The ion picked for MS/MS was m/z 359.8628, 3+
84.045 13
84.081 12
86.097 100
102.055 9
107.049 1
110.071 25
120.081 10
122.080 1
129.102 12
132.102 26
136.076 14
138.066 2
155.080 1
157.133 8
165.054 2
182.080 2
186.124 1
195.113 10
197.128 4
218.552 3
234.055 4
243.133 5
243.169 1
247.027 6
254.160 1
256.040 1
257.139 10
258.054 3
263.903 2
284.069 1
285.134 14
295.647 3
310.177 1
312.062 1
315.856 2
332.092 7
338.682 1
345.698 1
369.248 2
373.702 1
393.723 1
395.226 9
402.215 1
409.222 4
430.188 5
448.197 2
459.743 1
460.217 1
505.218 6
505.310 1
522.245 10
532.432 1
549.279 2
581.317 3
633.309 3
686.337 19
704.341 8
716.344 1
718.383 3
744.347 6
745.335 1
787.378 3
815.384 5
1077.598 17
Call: HFYGKAIEL
Match probability: 99%
Other contenders: none
Modifications: none
Formula: C52H76N12O13
Calculated monoisotopic mass: 1076.5655 Da
Error: +1.0 ppm
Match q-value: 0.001
Protein: Small glutamine-rich tetratricopeptide repeat-containing protein alpha (SGTA, O43765)
Location: 112-120
Measured neutral mass: 1076.567 Da
Stretches of unproven order: H1-F2, A6-I7
Interpreted peaks: imm(E-H2O) at 84.05, imm(K-NH3) at 84.08, imm(L/I) at 86.10, imm(E) at 102.06, imm(H) at 110.07, imm(F) at 120.08, y1 at 132.10, imm(Y) at 136.08, int(GK) at 186.12, y2-H2O at 243.13, a2 at 257.14, b2 at 285.13, b7++ at 409.22, b3-H2O at 430.19, b3 at 448.20, b4 at 505.22, b5 at 633.31, b6-H2O at 686.34

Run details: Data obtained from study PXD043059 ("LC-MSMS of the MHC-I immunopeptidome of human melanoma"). The sample under study is from Homo sapiens. Sample details: extract: MHC class I immunoprecipitated peptides. Protease: none. The peptides were measured on orbitrap.